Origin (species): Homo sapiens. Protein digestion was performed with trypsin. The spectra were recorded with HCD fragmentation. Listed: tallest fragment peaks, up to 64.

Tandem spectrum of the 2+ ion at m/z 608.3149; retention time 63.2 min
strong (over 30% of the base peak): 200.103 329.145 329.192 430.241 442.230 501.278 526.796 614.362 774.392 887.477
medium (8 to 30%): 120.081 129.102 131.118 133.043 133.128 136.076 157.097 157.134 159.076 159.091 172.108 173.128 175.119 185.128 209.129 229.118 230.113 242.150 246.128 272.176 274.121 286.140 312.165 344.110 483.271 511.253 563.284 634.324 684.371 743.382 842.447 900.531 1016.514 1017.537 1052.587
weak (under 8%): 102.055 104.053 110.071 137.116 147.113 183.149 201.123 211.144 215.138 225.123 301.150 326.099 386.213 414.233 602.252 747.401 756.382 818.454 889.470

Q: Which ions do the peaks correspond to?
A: 102.055 E immonium, 133.043 C(cam) immonium, 157.134 int IA-28, 172.108 a2, 175.119 y1, 185.128 int IA, 200.103 b2, 201.123 int VE-28, 229.118 int VE, 246.128 int IC(cam)-28, 274.121 int IC(cam), 301.150 a3, 312.165 y3-17, 329.145 b3, 329.192 y3, 414.233 a4, 430.241 y4, 442.230 b4, 483.271 y5-18, 501.278 y5, 614.362 y6, 756.382 y7-18, 774.392 y7, 887.477 y8, 1016.514 y9

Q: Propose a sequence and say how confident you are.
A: (carb)-GVEIC(cam)IATPGR
Match confidence: confident